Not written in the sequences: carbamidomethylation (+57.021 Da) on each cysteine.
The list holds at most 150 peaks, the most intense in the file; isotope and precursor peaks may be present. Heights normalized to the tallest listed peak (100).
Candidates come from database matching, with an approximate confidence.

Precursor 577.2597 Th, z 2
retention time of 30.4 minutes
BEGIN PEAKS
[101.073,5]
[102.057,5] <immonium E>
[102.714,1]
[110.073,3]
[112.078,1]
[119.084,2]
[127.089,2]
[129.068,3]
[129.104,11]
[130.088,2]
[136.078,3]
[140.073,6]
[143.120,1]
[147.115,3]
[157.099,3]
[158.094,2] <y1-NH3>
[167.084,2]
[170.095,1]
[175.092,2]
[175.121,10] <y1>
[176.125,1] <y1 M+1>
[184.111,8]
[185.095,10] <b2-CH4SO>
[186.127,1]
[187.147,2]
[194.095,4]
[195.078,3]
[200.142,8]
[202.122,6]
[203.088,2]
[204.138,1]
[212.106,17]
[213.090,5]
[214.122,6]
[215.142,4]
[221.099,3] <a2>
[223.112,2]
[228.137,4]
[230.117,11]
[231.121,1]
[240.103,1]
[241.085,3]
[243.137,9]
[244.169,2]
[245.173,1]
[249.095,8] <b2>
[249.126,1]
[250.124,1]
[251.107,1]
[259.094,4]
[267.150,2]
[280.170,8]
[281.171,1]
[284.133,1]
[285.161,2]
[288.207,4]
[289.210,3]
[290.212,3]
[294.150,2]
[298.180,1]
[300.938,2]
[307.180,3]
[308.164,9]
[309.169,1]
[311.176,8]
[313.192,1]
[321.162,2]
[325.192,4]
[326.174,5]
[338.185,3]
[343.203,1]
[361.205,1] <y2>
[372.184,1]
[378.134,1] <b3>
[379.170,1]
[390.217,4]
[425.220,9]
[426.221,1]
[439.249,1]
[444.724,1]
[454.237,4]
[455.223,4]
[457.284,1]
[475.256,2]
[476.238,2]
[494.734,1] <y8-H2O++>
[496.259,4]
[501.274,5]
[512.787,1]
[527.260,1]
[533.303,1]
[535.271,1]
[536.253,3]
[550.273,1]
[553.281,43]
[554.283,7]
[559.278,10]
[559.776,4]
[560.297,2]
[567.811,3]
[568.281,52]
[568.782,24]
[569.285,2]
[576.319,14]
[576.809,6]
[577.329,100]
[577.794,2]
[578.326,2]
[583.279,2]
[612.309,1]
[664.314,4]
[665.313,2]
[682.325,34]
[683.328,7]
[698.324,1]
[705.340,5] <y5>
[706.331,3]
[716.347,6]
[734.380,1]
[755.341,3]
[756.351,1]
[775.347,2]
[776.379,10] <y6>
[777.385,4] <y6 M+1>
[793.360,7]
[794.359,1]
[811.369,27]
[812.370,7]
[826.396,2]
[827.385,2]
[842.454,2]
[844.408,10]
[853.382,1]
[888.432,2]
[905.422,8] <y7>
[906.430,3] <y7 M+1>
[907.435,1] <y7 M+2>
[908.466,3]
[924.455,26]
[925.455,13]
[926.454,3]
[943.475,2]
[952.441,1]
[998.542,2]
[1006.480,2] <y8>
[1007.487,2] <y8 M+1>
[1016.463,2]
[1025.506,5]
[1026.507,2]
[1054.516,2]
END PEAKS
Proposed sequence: M[Oxidation]TEAETNWR (prob. 90%)
Modified residues: oxidation on M1
Formula: C47H72N14O18S
Error: +15.5 ppm
Matched intensity: 10%
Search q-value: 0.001
From protein: tRNA (Adenosine(37)-N6)-threonylcarbamoyltransferase complex dimerization subunit type 1 TsaB (tsaB, A0A1D2L2W7)
Species: Brochothrix thermosphacta
Stretches of unproven order: E5-N7
Likely co-fragmented peptide: QTLEEGASYR [z=2] - b2 230.12, y2 338.19, b3 343.20, y3 425.22, y4 496.26, y5 553.28, y6 682.33, y7 811.37, y8 924.46, y9 1025.51

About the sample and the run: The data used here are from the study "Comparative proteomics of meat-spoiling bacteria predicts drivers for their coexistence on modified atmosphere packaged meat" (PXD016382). Sample conditions: material: bacterial cells; medium: meat simulation medium; time: exponential growth phase. Digested with trypsin. Fragment spectra were generated by HCD and measured on Q Exactive HF-X.